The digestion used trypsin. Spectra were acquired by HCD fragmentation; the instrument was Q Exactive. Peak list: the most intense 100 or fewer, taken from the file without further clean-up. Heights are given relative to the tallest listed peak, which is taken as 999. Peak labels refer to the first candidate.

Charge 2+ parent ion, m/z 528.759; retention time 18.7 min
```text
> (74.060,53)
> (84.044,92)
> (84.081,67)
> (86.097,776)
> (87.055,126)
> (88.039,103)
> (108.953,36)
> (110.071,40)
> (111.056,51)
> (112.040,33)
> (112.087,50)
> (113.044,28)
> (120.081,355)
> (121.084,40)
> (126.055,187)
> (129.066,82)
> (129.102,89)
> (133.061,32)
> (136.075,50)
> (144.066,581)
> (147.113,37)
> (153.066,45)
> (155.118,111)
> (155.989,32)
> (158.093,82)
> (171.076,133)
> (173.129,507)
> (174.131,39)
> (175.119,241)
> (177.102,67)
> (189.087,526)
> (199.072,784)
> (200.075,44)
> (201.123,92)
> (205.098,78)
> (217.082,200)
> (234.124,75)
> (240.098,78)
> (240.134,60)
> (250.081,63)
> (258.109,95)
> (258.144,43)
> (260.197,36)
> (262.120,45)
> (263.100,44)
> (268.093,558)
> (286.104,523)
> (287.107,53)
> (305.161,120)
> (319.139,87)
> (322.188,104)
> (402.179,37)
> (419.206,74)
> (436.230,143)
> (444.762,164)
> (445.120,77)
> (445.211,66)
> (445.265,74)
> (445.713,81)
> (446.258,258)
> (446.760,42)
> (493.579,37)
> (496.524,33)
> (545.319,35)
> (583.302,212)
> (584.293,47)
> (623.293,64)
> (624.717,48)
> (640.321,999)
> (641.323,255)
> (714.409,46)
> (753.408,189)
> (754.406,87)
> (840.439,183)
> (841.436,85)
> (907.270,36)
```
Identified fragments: 74.06 is Imm-T; 86.10 is Imm-L/I; 87.06 is Imm-N; 88.04 is a1; 112.09 is Imm-R-NH3; 120.08 is Imm-F; 121.08 is Imm-F isotope; 158.09 is y1-NH3; 173.13 is int(SL-CO); 174.13 is int(SL-CO) isotope; 175.12 is y1; 177.10 is int(GF-CO); 189.09 is a2; 199.07 is b2-H2O; 200.08 is b2-H2O isotope; 201.12 is int(SL); 205.10 is int(GF); 217.08 is b2; 234.12 is int(FN-CO); 240.13 is int(SLG-H2O); 258.14 is int(SLG); 262.12 is int(FN); 286.10 is b3-H2O; 287.11 is b3-H2O isotope; 305.16 is y2-NH3; 319.14 is int(GFN); 322.19 is y2; 419.21 is y3-NH3; 436.23 is y3; 583.30 is y4; 623.29 is y5-NH3; 640.32 is y5; 641.32 is y5 isotope; 753.41 is y6; 754.41 is y6 isotope; 840.44 is y7; 841.44 is y7 isotope
Potential peptides:
  DTSLGFNFR 99%
Molecular formula: C47H69N13O15
Share of listed intensity explained: 67%
Cleavages seen: 7 of 8
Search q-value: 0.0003
Precursor neutral mass: 1055.503 Da
Stretches of unproven order: D1-T2